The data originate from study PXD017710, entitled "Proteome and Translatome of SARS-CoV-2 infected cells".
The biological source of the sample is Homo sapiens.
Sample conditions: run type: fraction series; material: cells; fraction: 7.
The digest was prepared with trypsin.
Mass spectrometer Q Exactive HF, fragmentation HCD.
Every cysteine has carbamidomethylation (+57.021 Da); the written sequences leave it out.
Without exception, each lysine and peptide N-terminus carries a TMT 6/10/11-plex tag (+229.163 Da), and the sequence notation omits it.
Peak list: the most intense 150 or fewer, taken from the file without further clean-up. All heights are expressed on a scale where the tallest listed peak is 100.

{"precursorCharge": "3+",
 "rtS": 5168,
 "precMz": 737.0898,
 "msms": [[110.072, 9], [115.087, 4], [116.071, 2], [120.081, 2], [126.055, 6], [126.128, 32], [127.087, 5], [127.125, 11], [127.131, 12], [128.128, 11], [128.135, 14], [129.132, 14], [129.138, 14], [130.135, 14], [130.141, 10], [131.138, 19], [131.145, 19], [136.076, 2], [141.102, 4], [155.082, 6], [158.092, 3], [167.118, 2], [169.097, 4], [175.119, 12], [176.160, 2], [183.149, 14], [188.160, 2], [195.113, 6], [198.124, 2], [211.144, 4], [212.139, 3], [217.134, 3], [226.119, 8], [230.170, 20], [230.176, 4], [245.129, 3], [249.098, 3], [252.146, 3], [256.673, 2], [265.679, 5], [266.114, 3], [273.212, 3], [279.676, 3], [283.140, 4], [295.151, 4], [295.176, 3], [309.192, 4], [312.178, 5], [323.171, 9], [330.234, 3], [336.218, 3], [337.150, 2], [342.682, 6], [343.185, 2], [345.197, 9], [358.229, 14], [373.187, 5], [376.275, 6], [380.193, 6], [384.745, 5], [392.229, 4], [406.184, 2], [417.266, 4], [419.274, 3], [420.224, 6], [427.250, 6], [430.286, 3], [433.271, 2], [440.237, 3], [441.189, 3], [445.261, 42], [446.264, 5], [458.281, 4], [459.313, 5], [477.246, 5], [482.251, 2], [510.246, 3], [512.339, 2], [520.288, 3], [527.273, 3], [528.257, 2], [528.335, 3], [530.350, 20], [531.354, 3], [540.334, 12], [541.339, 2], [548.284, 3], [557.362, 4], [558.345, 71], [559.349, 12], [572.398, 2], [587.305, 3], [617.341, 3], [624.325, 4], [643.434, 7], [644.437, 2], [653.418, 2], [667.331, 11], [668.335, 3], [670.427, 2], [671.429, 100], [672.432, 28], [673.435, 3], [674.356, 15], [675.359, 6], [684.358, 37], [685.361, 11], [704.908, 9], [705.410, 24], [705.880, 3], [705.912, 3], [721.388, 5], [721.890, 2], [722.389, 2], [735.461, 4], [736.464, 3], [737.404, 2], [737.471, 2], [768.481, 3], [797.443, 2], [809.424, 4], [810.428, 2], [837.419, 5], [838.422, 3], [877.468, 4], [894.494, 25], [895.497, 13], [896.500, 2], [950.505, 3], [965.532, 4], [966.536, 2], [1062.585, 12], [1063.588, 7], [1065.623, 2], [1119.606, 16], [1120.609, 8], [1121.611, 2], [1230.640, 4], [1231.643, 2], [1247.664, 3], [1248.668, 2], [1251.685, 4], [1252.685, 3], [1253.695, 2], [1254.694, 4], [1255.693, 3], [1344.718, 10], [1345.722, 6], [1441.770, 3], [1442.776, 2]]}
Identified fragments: {"175.119": "y(1)", "312.178": "y(2)", "440.237": "y(3)", "587.305": "y(4)", "684.358": "y(5)", "342.682": "y(5)^2", "797.443": "y(6)", "894.494": "y(7)", "965.532": "y(8)", "1062.585": "y(9)", "1119.606": "y(10)", "1247.664": "y(11)", "1344.718": "y(12)", "1441.770": "y(13)", "721.388": "y(13)^2", "358.229": "b(1)", "445.261": "b(2)", "558.345": "b(3)", "671.429": "b(4)", "768.481": "b(5)", "158.092": "y(1)-NH3", "295.151": "y(2)-NH3", "667.331": "y(5)-NH3", "877.468": "y(7)-NH3", "1230.640": "y(11)-NH3", "427.250": "b(2)-H2O", "540.334": "b(3)-H2O", "653.418": "b(4)-H2O", "330.234": "a(1)", "417.266": "a(2)", "530.350": "a(3)", "643.434": "a(4)", "127.087": "int(GP-CO)", "141.102": "int(PA-CO)", "155.082": "int(GP)", "167.118": "int(PP-CO)", "169.097": "int(PA)", "183.149": "int(LP-CO)", "195.113": "int(PP)", "198.124": "int(PQ-CO)", "211.144": "int(LP)", "217.134": "int(PF-CO)", "226.119": "int(PQ)", "245.129": "int(PF)", "283.140": "int(PQG)", "323.171": "int(PPQ)", "373.187": "int(PFQ)", "380.193": "int(PPQG)", "420.224": "int(PPPQ)", "477.246": "int(PPPQG)", "510.246": "int(PFQH)", "548.284": "int(PPQGPA)", "110.072": "H immonium", "120.081": "F immonium", "230.170": "intact tag", "126.128": "reporter", "127.125": "reporter", "127.131": "reporter", "128.128": "reporter", "128.135": "reporter", "129.132": "reporter", "129.138": "reporter", "130.135": "reporter", "130.141": "reporter", "131.138": "reporter", "131.145": "reporter", "343.185": "y(5)^2 13C", "446.264": "b(2) 13C", "531.354": "a(3) 13C", "541.339": "b(3)-H2O 13C", "559.349": "b(3) 13C", "644.437": "a(4) 13C", "668.335": "y(5)-NH3 13C", "672.432": "b(4) 13C", "673.435": "b(4) 13C2", "685.361": "y(5) 13C", "721.890": "y(13)^2 13C", "722.389": "y(13)^2 13C2", "895.497": "y(7) 13C", "896.500": "y(7) 13C2", "966.536": "y(8) 13C", "1063.588": "y(9) 13C", "1120.609": "y(10) 13C", "1121.611": "y(10) 13C2", "1231.643": "y(11)-NH3 13C", "1248.668": "y(11) 13C", "1345.722": "y(12) 13C", "1442.776": "y(13) 13C"}
Shortlist:
- QSILPPPQGPAPIPFQHR - 99%
PTMs: only the fixed ones; Molecular formula: C100[13C]4H162N27[15N]O25; Calculated monoisotopic mass: 2208.2370 Da; Intensity explained: 79%; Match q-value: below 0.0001; Source protein: Epidermal growth factor receptor kinase substrate 8-like protein 2 (EPS8L2, Q9H6S3); Location: 196-213; Order not fixed by the main ion series: none